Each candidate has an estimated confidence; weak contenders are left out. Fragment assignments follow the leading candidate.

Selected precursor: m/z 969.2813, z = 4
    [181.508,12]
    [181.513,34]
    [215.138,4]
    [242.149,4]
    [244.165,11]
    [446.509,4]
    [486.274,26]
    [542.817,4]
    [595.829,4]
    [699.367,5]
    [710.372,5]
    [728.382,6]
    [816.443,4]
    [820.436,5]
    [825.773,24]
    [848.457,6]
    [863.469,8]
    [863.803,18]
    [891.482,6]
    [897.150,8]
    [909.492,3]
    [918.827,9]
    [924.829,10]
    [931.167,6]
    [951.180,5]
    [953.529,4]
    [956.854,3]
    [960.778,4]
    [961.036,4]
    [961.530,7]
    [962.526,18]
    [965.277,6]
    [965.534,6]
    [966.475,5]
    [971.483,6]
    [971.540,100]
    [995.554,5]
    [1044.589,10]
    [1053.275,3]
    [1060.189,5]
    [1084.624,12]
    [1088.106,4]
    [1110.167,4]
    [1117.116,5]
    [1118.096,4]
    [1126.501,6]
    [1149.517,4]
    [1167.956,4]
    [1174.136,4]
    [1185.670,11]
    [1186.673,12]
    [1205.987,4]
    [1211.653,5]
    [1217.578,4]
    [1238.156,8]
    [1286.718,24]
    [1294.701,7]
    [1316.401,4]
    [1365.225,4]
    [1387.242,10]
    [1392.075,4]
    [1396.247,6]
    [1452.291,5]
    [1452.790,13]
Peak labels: y9 at 971.54; y9++ at 486.27; b23+++ at 825.77; y12 at 1286.72; b24+++ isotope at 863.80; b27++ isotope at 1452.79; y11 isotope at 1186.67; y10 at 1084.62; y2 at 244.17; y11 at 1185.67; b19++ at 1044.59; b26-NH3++ at 1387.24; b23++ at 1238.16; b24+++ at 863.47; b25+++ at 897.15; b24++ at 1294.70; y34+++ at 1211.65; b27++ at 1452.29; b6 at 699.37; b2 at 242.15; b20++ at 1088.11; y9-H2O at 953.53; internal IT at 215.14; y10++ at 542.82; b11++ at 595.83
Likeliest peptide: IQKVDDAIGHLSLLKELDVSGNEITTLPESLSTLPK
Certainty: 90%
Modifications: none
Elemental formula: C171H289N43O58
Theoretical neutral mass: 3873.0987 Da
Precursor mass error: -0.7 ppm
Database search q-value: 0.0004
Neutral mass: 3873.096 Da

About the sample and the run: The analysed material came from Chlamydomonas reinhardtii. Recorded for this sample: strain: CC-4422 (dhc1b-3, mt+); genotype: dhc1b-3 temperature-sensitive dynein-2 heavy chain mutant; material: cilia; treatment: 34 °C for 10 hours, in situ DSSO cross-linking; medium: Tris-acetate-phosphate (TAP); extract: DSSO cross-linked peptides, size exclusion chromatography fraction; fraction: SEC A4. Enzymatic digestion was performed using trypsin. Data were collected on Orbitrap Eclipse.